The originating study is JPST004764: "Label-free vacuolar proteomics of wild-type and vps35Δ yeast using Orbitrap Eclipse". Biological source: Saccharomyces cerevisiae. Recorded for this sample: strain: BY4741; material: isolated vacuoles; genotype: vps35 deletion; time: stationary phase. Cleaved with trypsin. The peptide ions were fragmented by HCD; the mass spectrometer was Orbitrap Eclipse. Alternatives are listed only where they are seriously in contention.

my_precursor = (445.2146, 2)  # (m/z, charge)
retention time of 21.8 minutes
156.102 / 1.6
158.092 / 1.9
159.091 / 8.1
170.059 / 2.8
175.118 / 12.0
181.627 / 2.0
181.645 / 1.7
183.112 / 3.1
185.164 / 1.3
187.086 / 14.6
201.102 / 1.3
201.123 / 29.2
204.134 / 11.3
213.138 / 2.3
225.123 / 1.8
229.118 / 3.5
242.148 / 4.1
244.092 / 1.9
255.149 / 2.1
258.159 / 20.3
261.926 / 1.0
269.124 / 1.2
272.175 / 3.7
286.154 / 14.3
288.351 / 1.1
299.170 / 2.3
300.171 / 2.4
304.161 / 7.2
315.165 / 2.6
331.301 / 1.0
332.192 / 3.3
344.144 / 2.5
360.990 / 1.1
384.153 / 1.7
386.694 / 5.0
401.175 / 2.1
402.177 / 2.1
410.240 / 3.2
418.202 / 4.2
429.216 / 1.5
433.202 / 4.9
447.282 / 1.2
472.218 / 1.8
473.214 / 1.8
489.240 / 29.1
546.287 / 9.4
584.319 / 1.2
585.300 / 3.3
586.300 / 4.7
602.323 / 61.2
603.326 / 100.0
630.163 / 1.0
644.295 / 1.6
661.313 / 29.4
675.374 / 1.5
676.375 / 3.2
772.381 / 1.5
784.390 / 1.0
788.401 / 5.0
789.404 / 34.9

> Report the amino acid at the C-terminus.
Arginine, R.

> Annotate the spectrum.
158.09: y1-NH3; 175.12: y1; 201.12: a2; 229.12: b2; 304.16: y2; 344.14: b3; 433.20: y3; 546.29: y4; 661.31: y5

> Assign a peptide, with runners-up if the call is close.
DLDIEER (confidence 99%)
Probable second peptide in the scan: VWLANER [z=2] - 286.15: b2; 418.20: y3; 489.24: y4; 584.32: b5; 602.32: y5; 788.40: y6